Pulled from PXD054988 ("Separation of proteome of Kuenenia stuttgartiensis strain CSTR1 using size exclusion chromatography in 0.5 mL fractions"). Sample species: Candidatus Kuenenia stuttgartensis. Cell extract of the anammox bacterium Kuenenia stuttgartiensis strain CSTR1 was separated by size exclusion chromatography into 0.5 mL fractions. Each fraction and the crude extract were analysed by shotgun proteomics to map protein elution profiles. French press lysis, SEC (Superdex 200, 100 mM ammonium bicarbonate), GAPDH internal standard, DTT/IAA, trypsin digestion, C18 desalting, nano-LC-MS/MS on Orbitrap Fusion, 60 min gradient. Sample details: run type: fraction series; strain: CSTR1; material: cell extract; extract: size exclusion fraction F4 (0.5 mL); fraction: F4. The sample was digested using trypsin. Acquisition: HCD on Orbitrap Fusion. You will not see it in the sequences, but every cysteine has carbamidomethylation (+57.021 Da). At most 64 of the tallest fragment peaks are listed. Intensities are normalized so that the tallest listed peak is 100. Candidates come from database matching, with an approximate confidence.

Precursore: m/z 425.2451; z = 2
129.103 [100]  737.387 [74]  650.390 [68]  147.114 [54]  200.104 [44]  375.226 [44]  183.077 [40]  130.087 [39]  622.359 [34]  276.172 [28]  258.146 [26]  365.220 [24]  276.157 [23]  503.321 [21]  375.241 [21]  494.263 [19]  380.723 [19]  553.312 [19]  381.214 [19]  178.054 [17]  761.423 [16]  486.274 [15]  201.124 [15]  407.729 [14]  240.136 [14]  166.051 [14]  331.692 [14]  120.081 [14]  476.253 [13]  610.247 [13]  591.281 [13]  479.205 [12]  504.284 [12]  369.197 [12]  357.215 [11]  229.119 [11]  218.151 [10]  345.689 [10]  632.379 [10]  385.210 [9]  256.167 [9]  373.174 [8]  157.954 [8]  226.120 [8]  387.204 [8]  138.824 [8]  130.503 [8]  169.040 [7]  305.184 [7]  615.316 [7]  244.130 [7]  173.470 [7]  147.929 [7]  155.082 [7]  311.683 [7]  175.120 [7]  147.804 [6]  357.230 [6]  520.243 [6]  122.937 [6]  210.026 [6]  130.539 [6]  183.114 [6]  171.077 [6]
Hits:
1. AQFKVEK, near certain, 98%
Modifications: none; Theoretical neutral mass: 848.4756 Da; Protein's organism: Kuenenia stuttgartiensis; Neutral mass: 848.476 Da; Order not fixed by the main ion series: A1-Q2
Ion assignments:
- y1, 147.114
- y2, 276.157
- y3, 375.226
- y4, 503.321
- y5, 650.390
- b2, 200.104
- y1-H2O, 129.103
- y1-NH3, 130.087
- y2-H2O, 258.146
- y3-H2O, 357.215
- y5-H2O, 632.379
- y6-NH3, 761.423
- y6-H2O++, 380.723
- y6-NH3++, 381.214
- b2-NH3, 183.077
- internal FKV, 375.241
- internal FKVE, 504.284
- imm(F), 120.081